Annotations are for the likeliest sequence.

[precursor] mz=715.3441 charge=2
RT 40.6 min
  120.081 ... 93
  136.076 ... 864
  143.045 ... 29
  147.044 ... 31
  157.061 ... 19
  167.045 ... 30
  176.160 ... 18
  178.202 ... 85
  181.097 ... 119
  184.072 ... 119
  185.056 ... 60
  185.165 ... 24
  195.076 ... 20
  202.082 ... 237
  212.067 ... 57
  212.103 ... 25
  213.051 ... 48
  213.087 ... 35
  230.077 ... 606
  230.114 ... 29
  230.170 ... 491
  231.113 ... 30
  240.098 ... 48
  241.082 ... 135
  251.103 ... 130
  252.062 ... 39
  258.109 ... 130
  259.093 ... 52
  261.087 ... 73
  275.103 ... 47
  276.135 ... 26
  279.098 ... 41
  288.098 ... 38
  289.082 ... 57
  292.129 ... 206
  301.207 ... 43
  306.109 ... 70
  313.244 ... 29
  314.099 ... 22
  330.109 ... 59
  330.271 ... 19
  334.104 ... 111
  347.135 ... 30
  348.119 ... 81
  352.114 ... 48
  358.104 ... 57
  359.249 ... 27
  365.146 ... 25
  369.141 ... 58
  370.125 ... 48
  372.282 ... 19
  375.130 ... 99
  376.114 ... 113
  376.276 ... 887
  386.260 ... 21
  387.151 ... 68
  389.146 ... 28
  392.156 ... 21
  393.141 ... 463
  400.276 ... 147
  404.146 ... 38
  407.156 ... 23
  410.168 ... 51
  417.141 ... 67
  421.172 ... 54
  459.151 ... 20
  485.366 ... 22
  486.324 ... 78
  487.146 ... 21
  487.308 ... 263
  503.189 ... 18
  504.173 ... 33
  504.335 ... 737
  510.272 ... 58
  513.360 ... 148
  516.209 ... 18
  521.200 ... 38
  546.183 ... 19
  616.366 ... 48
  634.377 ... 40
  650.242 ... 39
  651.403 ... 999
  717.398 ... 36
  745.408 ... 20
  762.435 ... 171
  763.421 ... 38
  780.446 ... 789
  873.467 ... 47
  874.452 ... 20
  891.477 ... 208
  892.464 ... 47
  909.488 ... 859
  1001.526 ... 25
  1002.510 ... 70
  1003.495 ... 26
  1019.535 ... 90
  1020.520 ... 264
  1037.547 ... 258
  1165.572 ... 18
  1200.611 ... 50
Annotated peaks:
m/z 376.276: y(1)
m/z 504.335: y(2)
m/z 651.403: y(3)
m/z 780.446: y(4)
m/z 909.488: y(5)
m/z 1037.547: y(6)
m/z 1200.611: y(7)
m/z 230.077: b(2)
m/z 393.141: b(3)
m/z 521.200: b(4)
m/z 650.242: b(5)
m/z 359.249: y(1)-NH3
m/z 486.324: y(2)-H2O
m/z 487.308: y(2)-NH3
m/z 634.377: y(3)-NH3
m/z 762.435: y(4)-H2O
m/z 763.421: y(4)-NH3
m/z 891.477: y(5)-H2O
m/z 892.464: y(5)-NH3
m/z 1019.535: y(6)-H2O
m/z 1020.520: y(6)-NH3
m/z 510.272: y(6)-H2O++
m/z 212.067: b(2)-H2O
m/z 213.051: b(2)-NH3
m/z 375.130: b(3)-H2O
m/z 376.114: b(3)-NH3
m/z 503.189: b(4)-H2O
m/z 504.173: b(4)-NH3
m/z 202.082: a(2)
m/z 365.146: a(3)
m/z 230.114: int. QE-CO
m/z 240.098: int. QE-H2O
m/z 241.082: int. EE-H2O
m/z 251.103: int. DY-CO
m/z 258.109: int. QE
m/z 259.093: int. EE
m/z 276.135: int. FQ
m/z 279.098: int. DY
m/z 292.129: int. YQ
m/z 369.141: int. QEE-H2O
m/z 387.151: int. QEE
m/z 407.156: int. DYQ
m/z 421.172: int. YQE
m/z 120.081: immonium F
m/z 136.076: immonium Y
m/z 230.170: tag ion
Plausible peptides:
* NDYQEEFQK[TMT6plex]: 0.99
Elemental formula: C60[13C]4H93N14[15N]O22
Mass error: +0.9 ppm
Explained intensity: 80%
Bonds covered: 7 of 8
Species: Mus musculus
Order taken from the database: N1-D2

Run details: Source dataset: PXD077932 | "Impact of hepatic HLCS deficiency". Sample species: Mus musculus. Recorded for this sample: run type: fraction series; material: liver; genotype: Hlcs floxed; time: 24 h fasted; tmt mix: eGFP-injected control and iCre-injected Hlcs liver knockout; fraction: 15. The digestion used trypsin. Peptides were fragmented with HCD and the spectra were recorded on Orbitrap Fusion Lumos.